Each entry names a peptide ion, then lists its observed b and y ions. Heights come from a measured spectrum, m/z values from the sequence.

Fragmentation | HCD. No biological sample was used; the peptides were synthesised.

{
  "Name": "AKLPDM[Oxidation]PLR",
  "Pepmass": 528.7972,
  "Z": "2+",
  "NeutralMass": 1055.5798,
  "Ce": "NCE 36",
  "mz_values": [175.1190, 200.1394, 288.2030, 313.2234, 372.6891, 385.2558, 429.2311, 493.2786, 532.2912, 647.3181, 744.3709, 857.4550],
  "intensity_values": [11, 72, 1, 51, 31, 13, 6, 1, 31, 13, 100, 25],
  "label": ["y1", "b2", "y2", "b3", "y6^2", "y3", "y7^2", "y8^2", "y4", "y5", "y6", "y7"]
}

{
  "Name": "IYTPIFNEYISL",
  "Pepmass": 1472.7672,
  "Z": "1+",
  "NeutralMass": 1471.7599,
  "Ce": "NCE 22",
  "mz_values": [277.1547, 332.2180, 378.2024, 475.2551, 495.2813, 588.3392, 624.3239, 735.4076, 738.3668, 849.4505, 885.4352, 978.4931, 1095.5721, 1141.5564, 1196.6198, 1254.6405, 1341.6725, 1359.6831],
  "intensity_values": [1, 1, 1, 1, 1, 6, 1, 16, 6, 16, 15, 50, 58, 67, 27, 100, 22, 1],
  "label": ["b2", "y3", "b3", "b4", "y4", "b5", "y5", "b6", "y6", "b7", "y7", "b8", "y9", "b9", "y10", "b10", "b11", "y11"]
}

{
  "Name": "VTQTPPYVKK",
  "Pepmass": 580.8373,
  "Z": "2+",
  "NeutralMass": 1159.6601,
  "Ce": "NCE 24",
  "mz_values": [147.1128, 201.1234, 275.2078, 329.1819, 366.2262, 374.2762, 416.7500, 430.2296, 480.7793, 527.2824, 531.3031, 634.3923, 731.4450, 787.3985, 832.4927, 886.4669, 960.5513, 1014.5618, 1061.5990],
  "intensity_values": [6, 21, 7, 8, 1, 3, 2, 32, 41, 2, 50, 4, 100, 3, 52, 7, 29, 3, 4],
  "label": ["y1", "b2", "y2", "b3", "y6^2", "y3", "y7^2", "b4", "y8^2", "b5", "y9^2", "y5", "y6", "b7", "y7", "b8", "y8", "b9", "y9"]
}

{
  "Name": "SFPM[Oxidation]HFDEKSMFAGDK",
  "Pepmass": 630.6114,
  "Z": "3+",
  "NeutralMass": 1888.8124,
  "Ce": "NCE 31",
  "mz_values": [147.1128, 235.1077, 262.1397, 319.1612, 390.1983, 442.2207, 506.7420, 537.2667, 637.7897, 668.3073, 706.3192, 755.3392, 779.8369, 828.3633, 878.3502, 883.4342, 1012.4768, 1127.5038, 1274.5721, 1411.6311],
  "intensity_values": [14, 40, 7, 15, 17, 3, 18, 19, 8, 12, 53, 50, 23, 100, 2, 6, 10, 11, 15, 8],
  "label": ["y1", "b2", "y2", "y3", "y4", "y8^2", "y9^2", "y5", "y11^2", "y6", "y12^2", "y7", "y13^2", "y14^2", "b7", "y8", "y9", "y10", "y11", "y12"]
}

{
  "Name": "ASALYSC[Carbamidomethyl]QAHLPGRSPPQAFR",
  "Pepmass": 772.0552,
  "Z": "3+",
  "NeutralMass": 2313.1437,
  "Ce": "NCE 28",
  "mz_values": [159.0764, 175.1190, 230.1135, 322.1874, 343.1976, 506.2609, 508.2752, 556.8016, 593.2930, 613.3436, 618.3358, 650.3112, 681.8731, 715.3886, 717.3917, 756.8724, 781.4210, 800.3884, 802.4206, 861.4363, 881.3822, 897.4412, 904.9523, 952.4193, 986.4839, 1043.0260, 1070.5233, 1078.5446, 1089.4781, 1112.5959, 1122.0605, 1202.5623],
  "intensity_values": [4, 3, 14, 1, 13, 3, 1, 35, 1, 14, 1, 1, 14, 4, 11, 1, 11, 1, 2, 24, 1, 2, 96, 1, 100, 18, 1, 7, 3, 1, 1, 4],
  "label": ["b2", "y1", "b3", "y2", "b4", "b5", "y9^2", "y10^2", "b6", "y11^2", "y5", "b12^2", "y12^2", "y6", "y13^2", "b14^2", "y14^2", "b15^2", "y7", "y15^2", "b8", "b17^2", "y16^2", "b9", "y17^2", "y18^2", "b20^2", "y19^2", "b10", "y10", "y20^2", "b11"]
}

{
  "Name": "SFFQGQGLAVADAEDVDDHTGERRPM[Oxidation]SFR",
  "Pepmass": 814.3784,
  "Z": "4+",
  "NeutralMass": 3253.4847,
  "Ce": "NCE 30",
  "mz_values": [175.1190, 235.1077, 382.1761, 463.8983, 483.2585, 510.2347, 573.6058, 678.6413, 695.3439, 716.9836, 740.6627, 752.8573, 773.6855, 797.3645, 809.4087, 810.3708, 835.0592, 854.0663, 859.9050, 896.7526, 915.7597, 917.4185, 958.4459, 1007.4687, 1017.4583, 1110.4904, 1195.5431, 1280.5958],
  "intensity_values": [21, 96, 23, 10, 11, 13, 9, 27, 76, 15, 35, 44, 50, 99, 25, 32, 21, 91, 30, 13, 100, 18, 16, 26, 30, 29, 22, 15],
  "label": ["y1", "b2", "b3", "y11^3", "y7^2", "b4", "y14^3", "y17^3", "y11^2", "y18^3", "y19^3", "y12^2", "y20^3", "y21^3", "y6", "y13^2", "y22^3", "y23^3", "y14^2", "y24^3", "y25^3", "y15^2", "y26^3", "y27^3", "y17^2", "y19^2", "y21^2", "y23^2"]
}

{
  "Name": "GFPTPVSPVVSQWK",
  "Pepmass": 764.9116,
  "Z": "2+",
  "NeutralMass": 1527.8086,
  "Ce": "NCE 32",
  "mz_values": [147.1128, 205.0972, 302.1499, 333.1921, 403.1976, 422.2398, 461.2507, 465.7558, 548.2827, 563.8164, 614.3402, 647.3511, 662.8666, 746.4196, 843.4723, 930.5043, 1029.5728, 1126.6255, 1227.6732, 1324.7260],
  "intensity_values": [4, 5, 7, 7, 6, 6, 4, 7, 24, 48, 6, 14, 3, 4, 62, 72, 16, 100, 10, 7],
  "label": ["y1", "b2", "b3", "y2", "b4", "y7^2", "y3", "y8^2", "y4", "y10^2", "y11^2", "y5", "y12^2", "y6", "y7", "y8", "y9", "y10", "y11", "y12"]
}

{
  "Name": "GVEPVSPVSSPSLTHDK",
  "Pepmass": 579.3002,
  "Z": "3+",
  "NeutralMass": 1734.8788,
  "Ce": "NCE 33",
  "mz_values": [147.1128, 157.0972, 200.1030, 262.1397, 286.1397, 399.1987, 399.2112, 500.2463, 569.2930, 584.3038, 613.3304, 627.8199, 700.3624, 725.8804, 797.4152, 884.4472, 971.4792, 1070.5476, 1167.6005, 1254.6324],
  "intensity_values": [45, 100, 15, 7, 23, 42, 42, 16, 10, 59, 9, 62, 23, 24, 45, 24, 63, 10, 35, 23],
  "label": ["y1", "b2", "y3^2", "y2", "b3", "y3", "y7^2", "y4", "b6", "y11^2", "y5", "y12^2", "y6", "y14^2", "y7", "y8", "y9", "y10", "y11", "y12"]
}

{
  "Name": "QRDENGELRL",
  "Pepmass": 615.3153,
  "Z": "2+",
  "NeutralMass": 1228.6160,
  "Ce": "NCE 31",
  "mz_values": [132.1019, 285.1670, 288.2030, 400.1939, 401.2871, 529.2365, 549.7679, 587.3511, 700.3009, 701.3940, 829.3435, 830.4366, 942.4276, 945.4636],
  "intensity_values": [8, 13, 25, 11, 79, 8, 90, 9, 10, 20, 100, 11, 19, 34],
  "label": ["y1", "b2", "y2", "b3", "y3", "b4", "b9^2", "y5", "b6", "y6", "b7", "y7", "b8", "y8"]
}

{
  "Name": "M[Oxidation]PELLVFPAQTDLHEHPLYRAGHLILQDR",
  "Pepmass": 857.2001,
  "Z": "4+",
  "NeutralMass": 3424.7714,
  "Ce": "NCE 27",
  "mz_values": [175.1190, 245.0954, 374.1380, 487.2221, 600.3062, 652.3502, 671.3729, 690.0448, 699.3746, 728.3871, 762.0697, 776.4413, 804.7559, 828.4349, 844.9708, 846.4430, 860.7858, 909.4921, 909.8087, 942.8315, 943.4957, 978.0215, 980.5261, 1018.2208, 1034.5636, 1092.0770, 1093.5859, 1142.5914, 1142.6010, 1242.1488, 1290.6752, 1364.2094],
  "intensity_values": [18, 30, 29, 31, 28, 5, 4, 8, 23, 2, 5, 15, 5, 5, 20, 9, 100, 11, 64, 25, 48, 10, 17, 6, 6, 7, 4, 9, 9, 2, 14, 3],
  "label": ["y1", "b2", "b3", "b4", "b5", "y16^3", "y11^2", "y17^3", "b6", "y18^3", "y19^3", "y13^2", "y20^3", "y21^3", "y14^2", "b7", "y22^3", "y15^2", "y23^3", "y24^3", "b8", "y16^2", "y25^3", "y26^3", "y17^2", "y18^2", "y28^3", "b10", "y19^2", "y21^2", "y22^2", "y23^2"]
}

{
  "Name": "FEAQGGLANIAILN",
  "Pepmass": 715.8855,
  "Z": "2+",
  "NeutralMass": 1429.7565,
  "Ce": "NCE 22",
  "mz_values": [133.0608, 246.1448, 277.1183, 348.1554, 359.2289, 430.2660, 476.2140, 533.2354, 543.3501, 590.2569, 657.3930, 703.3409, 728.4301, 774.3781, 888.4210, 955.5571, 1001.5051, 1072.5422, 1185.6262, 1298.7103],
  "intensity_values": [5, 52, 11, 6, 10, 7, 11, 2, 3, 3, 4, 14, 2, 12, 14, 2, 32, 100, 70, 1],
  "label": ["y1", "y2", "b2", "b3", "y3", "y4", "b4", "b5", "y5", "b6", "y6", "b7", "y7", "b8", "b9", "y10", "b10", "b11", "b12", "b13"]
}

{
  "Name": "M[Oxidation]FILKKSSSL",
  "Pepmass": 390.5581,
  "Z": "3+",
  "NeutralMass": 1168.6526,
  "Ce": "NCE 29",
  "mz_values": [132.1019, 219.1339, 295.1111, 325.1976, 381.7396, 408.1952, 438.2816, 511.8159, 519.7863, 521.2930, 762.4720],
  "intensity_values": [100, 14, 6, 13, 8, 19, 15, 15, 8, 16, 15],
  "label": ["y1", "y2", "b2", "y6^2", "y7^2", "b3", "y8^2", "y9^2", "b9^2", "y5", "y7"]
}

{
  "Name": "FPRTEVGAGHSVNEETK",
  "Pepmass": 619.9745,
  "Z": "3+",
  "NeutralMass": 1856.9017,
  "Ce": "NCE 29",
  "mz_values": [147.1128, 201.1184, 248.1605, 472.2276, 500.7383, 526.7672, 536.2569, 570.2833, 614.3018, 619.8174, 631.3198, 676.8389, 719.3570, 741.3602, 787.4097, 805.8815, 806.3890, 807.3975, 856.4053, 858.4468, 915.4683, 943.4479],
  "intensity_values": [11, 3, 18, 13, 6, 10, 4, 7, 51, 100, 3, 5, 6, 10, 4, 17, 33, 7, 6, 4, 12, 3],
  "label": ["y1", "b3^2", "y2", "y8^2", "y9^2", "b10^2", "y10^2", "b11^2", "y12^2", "b12^2", "b5", "b13^2", "y6", "b14^2", "b7", "b15^2", "y7", "y15^2", "b16^2", "b8", "b9", "y8"]
}